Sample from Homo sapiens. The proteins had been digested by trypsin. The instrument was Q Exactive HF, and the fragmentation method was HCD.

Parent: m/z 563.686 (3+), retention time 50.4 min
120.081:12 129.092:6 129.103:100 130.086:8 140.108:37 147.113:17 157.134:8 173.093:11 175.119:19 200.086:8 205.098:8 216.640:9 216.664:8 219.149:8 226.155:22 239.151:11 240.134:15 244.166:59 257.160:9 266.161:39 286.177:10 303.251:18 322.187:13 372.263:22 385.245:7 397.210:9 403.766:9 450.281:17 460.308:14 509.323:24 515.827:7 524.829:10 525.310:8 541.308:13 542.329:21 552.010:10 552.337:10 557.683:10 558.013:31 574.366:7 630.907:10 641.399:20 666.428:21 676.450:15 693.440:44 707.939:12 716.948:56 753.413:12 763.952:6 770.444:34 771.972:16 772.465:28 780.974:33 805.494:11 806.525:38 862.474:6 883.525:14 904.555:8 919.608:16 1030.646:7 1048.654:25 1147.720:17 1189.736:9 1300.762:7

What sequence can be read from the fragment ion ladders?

The precursor ion at m/z 563.686 carries charge 3+, so its neutral mass is 1688.036 Da.

y ladder, read from the C-terminal end, beginning with water plus a proton (19.018):
y1 147.113: +128.095 = K
y2 244.166: +97.053 = P
y3 372.263: +128.097 = K
y4 509.323: +137.060 = H
y? 693.440: +184.117 = a gap consistent with A + L/I
y? 806.525: +113.085 = L/I
y? 919.608: +113.083 = L/I
y? 1048.654: +129.046 = E
y? 1147.720: +99.066 = V
Spacing between the final y ion and MH+: 541.32 = residues left unassigned

b ions: N-terminus first, starting mass one proton (1.007):
b2 257.160: +256.153 = a gap consistent with K + Q
b? 542.329: +285.169 = residues left unassigned
b? 641.399: +99.070 = V
b? 770.444: +129.045 = E
b? 883.525: +113.081 = L/I

Result: [256.153][285.169]VELL[184.117]HKPK, incomplete where a mass is shown. Mass does not tell L from I, so L stands for either.

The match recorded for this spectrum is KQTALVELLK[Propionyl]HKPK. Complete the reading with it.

The gap of 256.153 is KQ, calculated 256.154.
The gap of 285.169 is TAL, calculated 285.169.
The gap of 184.117 is K[Propionyl], calculated 184.121.
Its calculated mass is 1688.035 Da, and the precursor gives 1688.036.

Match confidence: 90%
Annotation: 120.08 = b2-H2O^2, 129.10 = y1-H2O, 130.09 = y1-NH3, 147.11 = y1, 173.09 = internal-TA, 226.16 = y2-H2O, 239.15 = b2-H2O, 240.13 = b2-NH3, 244.17 = y2, 257.16 = b2, 266.16 = internal-HK, 286.18 = internal-TAL, 322.19 = internal-K[Propionyl]H, 372.26 = y3, 385.25 = internal-TALV, 403.77 = y6^2, 450.28 = internal-K[Propionyl]HK, 460.31 = y7^2, 509.32 = y4, 515.83 = y8-H2O^2, 524.83 = y8^2, 542.33 = b5, 557.68 = precursor-H2O^3, 558.01 = precursor-NH3^3, 574.37 = y9^2, 630.91 = y10^2, 641.40 = b6, 666.43 = y11^2, 693.44 = y5, 707.94 = y12-H2O^2, 716.95 = y12^2, 753.41 = b7-NH3, 770.44 = b7, 771.97 = b13^2, 772.47 = y13-NH3^2, 780.97 = y13^2, 806.53 = y6, 883.53 = b8, 919.61 = y7, 1030.65 = y8-H2O, 1048.65 = y8, 1147.72 = y9, 1300.76 = b11-NH3